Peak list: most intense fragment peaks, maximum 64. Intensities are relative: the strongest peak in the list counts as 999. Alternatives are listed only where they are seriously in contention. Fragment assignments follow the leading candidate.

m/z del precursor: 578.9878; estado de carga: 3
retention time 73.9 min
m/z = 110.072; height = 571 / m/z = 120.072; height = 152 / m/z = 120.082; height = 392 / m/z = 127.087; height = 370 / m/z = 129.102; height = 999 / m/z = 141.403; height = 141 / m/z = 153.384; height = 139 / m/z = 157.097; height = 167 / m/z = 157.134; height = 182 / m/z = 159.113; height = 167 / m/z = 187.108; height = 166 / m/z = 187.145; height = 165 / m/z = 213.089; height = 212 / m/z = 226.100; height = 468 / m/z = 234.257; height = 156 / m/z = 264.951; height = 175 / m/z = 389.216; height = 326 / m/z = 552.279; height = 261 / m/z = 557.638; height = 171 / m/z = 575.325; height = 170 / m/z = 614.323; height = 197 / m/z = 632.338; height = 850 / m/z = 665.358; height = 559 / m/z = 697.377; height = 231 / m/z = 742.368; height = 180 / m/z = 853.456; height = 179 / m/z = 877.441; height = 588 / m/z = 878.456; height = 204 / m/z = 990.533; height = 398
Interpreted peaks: [(129.10, "y1-H2O"), (632.34, "y7"), (877.44, "b8"), (110.07, "imm H"), (665.36, "b6"), (990.53, "b9"), (389.22, "y4"), (552.28, "b5"), (213.09, "internal PD"), (614.32, "y7-H2O"), (157.13, "a2"), (575.33, "y6"), (157.10, "internal VG"), (187.11, "y2-NH3")]
Best candidate: AITHELPDLLGSVGQGK, 0.90
Modifications: none; Monoisotopic mass: 1733.9312 Da; Explained intensity: 63%; Bonds covered: 7 of 16; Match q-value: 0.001; Species: Pogona vitticeps; Order taken from the database: A1-E5, P7-D8, S12-V13, G14-K17

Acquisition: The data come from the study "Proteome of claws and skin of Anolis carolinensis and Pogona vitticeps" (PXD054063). Species listed for the study: Anolis carolinensis and Pogona vitticeps. Conditions of this sample: material: back skin. Digestion enzyme: trypsin. Acquired on Orbitrap Exploris 480 with HCD.